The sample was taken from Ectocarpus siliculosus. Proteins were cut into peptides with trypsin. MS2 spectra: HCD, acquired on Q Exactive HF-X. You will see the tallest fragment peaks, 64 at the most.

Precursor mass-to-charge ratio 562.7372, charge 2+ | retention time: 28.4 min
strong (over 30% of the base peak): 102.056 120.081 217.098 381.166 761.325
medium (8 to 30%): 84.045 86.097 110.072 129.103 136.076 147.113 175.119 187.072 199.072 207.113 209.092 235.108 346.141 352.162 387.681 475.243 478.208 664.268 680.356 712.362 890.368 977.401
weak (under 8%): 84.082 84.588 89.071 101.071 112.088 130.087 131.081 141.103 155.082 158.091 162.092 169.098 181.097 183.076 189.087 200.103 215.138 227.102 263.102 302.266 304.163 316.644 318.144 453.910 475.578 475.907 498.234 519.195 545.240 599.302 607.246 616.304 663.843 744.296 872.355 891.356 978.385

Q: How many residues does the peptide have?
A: 9 residues.

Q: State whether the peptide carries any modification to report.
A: Modified: yes (propionamide on C7).

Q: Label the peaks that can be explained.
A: 175.12 y1, 304.16 y2, 478.21 y3, 607.25 y4, 664.27 y5, 761.33 y6, 381.17 y6++, 890.37 y7, 977.40 y8, 235.11 b2, 158.09 y1-NH3, 744.30 y6-NH3, 872.36 y7-H2O, 217.10 b2-H2O, 346.14 b3-H2O, 207.11 a2, 155.08 int. PG, 187.07 int. GE, 209.09 int. EP-H2O, 227.10 int. EP, 84.05 imm(E-H2O), 102.06 imm(E), 112.09 imm(R-NH3), 120.08 imm(F)

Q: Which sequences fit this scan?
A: FSEPGEC(+71.04)ER
P(correct): 90%
Alternatives: none

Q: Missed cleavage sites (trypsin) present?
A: No site was missed.

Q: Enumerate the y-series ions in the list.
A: y1, y2, y3, y4, y5, y6, y7 and y8.